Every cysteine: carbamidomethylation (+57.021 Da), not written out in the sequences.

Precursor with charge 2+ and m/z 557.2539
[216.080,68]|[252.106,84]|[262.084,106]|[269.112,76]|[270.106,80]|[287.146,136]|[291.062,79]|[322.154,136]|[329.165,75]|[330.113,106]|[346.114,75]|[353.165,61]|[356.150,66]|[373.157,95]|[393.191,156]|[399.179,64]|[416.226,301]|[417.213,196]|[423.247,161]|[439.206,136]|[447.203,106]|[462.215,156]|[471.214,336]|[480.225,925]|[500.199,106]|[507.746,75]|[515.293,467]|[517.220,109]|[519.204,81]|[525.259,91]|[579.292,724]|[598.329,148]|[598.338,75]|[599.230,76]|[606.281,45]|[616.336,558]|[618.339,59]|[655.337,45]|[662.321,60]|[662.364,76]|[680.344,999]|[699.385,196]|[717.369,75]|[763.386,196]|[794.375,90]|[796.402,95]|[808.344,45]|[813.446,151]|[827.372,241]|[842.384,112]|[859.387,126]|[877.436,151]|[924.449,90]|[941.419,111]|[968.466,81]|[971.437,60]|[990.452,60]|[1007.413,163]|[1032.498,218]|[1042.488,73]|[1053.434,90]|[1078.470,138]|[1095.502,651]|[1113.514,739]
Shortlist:
  ATNM[+15.9949]TVSAM[+15.9949]R (0.99)
Calculated mass: 1112.4954 Da | Mass error: -2.0 ppm | Neutral mass: 1112.493 Da | Residues whose order the peaks leave open: A1-T2, M9-R10
Identified fragments: b3-NH3 = 270.106, y2 = 322.154, y3 = 393.191, y4-CH4SO = 416.226, y4-H2O = 462.215, y8++ = 471.214, y4 = 480.225, y5-CH4SO = 515.293, precursor-CH4SO++ = 525.259, y5 = 579.292, y6 = 680.344, y7 = 827.372, y8 = 941.419

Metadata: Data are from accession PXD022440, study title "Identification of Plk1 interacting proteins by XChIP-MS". Organism: Xenopus laevis. Recorded for this sample: material: chromatin immunoprecipitate from sperm nuclei replicated in egg extract; extract: formaldehyde cross-linked chromatin immunoprecipitation, in-gel tryptic digest. The enzyme used for digestion was trypsin. Source instrument: TripleTOF 4600.